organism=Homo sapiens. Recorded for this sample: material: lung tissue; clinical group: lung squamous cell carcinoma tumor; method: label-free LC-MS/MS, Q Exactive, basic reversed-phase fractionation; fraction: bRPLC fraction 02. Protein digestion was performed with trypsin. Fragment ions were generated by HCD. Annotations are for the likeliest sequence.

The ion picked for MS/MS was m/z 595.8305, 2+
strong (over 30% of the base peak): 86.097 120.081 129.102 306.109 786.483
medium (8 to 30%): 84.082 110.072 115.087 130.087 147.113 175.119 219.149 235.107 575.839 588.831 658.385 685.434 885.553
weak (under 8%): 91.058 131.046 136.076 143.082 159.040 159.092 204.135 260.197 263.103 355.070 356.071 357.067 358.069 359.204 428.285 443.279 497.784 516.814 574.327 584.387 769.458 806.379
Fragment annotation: immonium K-NH3 (84.082) | immonium L/I (86.097) | immonium F (120.081) | y1-H2O (129.102) | y1-NH3 (130.087) | a1 (131.046) | y1 (147.113) | b1 (159.040) | y2 (260.197) | b2 (306.109) | internal TTR (359.204) | y4 (428.285) | y8(2+) (443.279) | y9(2+) (516.814) | y5 (584.387) | y6 (685.434) | y7-NH3 (769.458) | y7 (786.483) | y8 (885.553)
Assignment: [Carbamyl]-DFVTTRPALK, 99%
Mods: carbamylation on the N-terminus; Calculated monoisotopic mass: 1189.6455 Da; Precursor mass error: +0.8 ppm; Intensity explained: 73%; Bonds covered: 8 of 9; Protein: LINE-1 retrotransposable element ORF1 protein (L1RE1, Q9UN81); Precursor neutral mass: 1189.646 Da; Residues the ladder does not order: P7-A8